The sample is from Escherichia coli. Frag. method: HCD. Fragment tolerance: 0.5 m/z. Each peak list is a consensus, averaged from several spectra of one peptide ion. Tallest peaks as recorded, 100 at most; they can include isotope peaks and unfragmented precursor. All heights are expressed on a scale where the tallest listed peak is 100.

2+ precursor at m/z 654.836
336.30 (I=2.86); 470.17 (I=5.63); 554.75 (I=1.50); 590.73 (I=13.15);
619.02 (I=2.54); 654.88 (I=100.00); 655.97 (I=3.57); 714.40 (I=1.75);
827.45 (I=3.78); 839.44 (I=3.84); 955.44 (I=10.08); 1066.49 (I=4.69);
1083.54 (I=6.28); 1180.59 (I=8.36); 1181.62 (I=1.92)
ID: KPQGALEDGTHR
Assignment confidence: 99%
Modified residues: none | Formula: C54H89N19O19 | Calculated monoisotopic mass: 1307.6582 Da | Share of listed intensity explained: 37% | Protein: Multidrug resistance protein MdtC (mdtC, P76399) | Taxon: Escherichia coli | Order not fixed by the main ion series: G4-A5, E7-D8, G9-R12
Peak annotations: 336.30 -> b(3)-H2O | 470.17 -> y(4) | 590.73 -> y(11)^2 | 714.40 -> y(6) | 827.45 -> y(7) | 839.44 -> b(8) | 955.44 -> y(9) | 1066.49 -> y(10)-NH3 | 1083.54 -> y(10) | 1180.59 -> y(11) | 1181.62 -> y(11)+i